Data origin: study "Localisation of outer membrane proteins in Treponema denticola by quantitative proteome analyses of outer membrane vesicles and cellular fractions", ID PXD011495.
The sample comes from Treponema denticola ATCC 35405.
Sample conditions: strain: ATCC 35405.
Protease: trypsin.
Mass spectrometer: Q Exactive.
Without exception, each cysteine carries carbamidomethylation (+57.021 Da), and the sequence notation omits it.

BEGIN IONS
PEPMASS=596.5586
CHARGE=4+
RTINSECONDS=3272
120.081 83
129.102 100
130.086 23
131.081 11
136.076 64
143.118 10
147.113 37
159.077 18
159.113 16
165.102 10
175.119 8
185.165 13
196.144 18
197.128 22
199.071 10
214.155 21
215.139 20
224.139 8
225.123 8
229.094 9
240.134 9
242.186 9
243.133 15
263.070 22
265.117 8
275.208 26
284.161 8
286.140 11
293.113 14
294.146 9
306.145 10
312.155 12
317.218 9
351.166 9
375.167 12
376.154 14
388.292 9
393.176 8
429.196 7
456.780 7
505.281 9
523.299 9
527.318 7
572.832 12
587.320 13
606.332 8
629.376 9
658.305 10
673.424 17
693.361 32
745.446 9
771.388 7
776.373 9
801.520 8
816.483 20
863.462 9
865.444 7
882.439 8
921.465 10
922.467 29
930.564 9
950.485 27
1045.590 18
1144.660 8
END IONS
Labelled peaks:
| m/z | ion |
|---|---|
| 147.113 | y1 +K |
| 275.208 | y2 +K |
| 388.292 | y3 +I |
| 673.424 | y6 +GEV |
| 801.520 | y7 +K |
| 930.564 | y8 +E |
| 1045.590 | y9 +D |
| 523.299 | y9^2+ |
| 1144.660 | y10 +V |
| 572.832 | y10^2+ |
| 629.376 | y11^2+ +L |
| 693.361 | y18^3+ |
| 159.077 | b2 +TG |
| 306.145 | b3 +F |
| 393.176 | b4 +S |
| 129.102 | y1-H2O |
| 130.086 | y1-NH3 |
| 456.780 | y8-H2O^2+ |
| 375.167 | b4-H2O |
| 131.081 | a2 |
| 215.139 | int(EL-CO) |
| 225.123 | int(EL-H2O) |
| 229.094 | int(NN) |
| 242.186 | int(IK) |
| 243.133 | int(EL) |
| 265.117 | int(YE-CO) |
| 286.140 | int(GEV) |
| 293.113 | int(YE) |
| 120.081 | imm F |
| 136.076 | imm Y |
Possible sequences:
1) TGFSVNNNYELVDEKGEVIKK	0.99
Elemental formula: C105H167N27O36 | Theoretical neutral mass: 2382.2067 Da | Bond coverage: 12 of 20 | Source protein: ABC transporter, ATP-binding protein (TDE_0182, Q73RA9) | Position in protein: 213-233 | Species: Treponema denticola | Precursor neutral mass: 2382.205 Da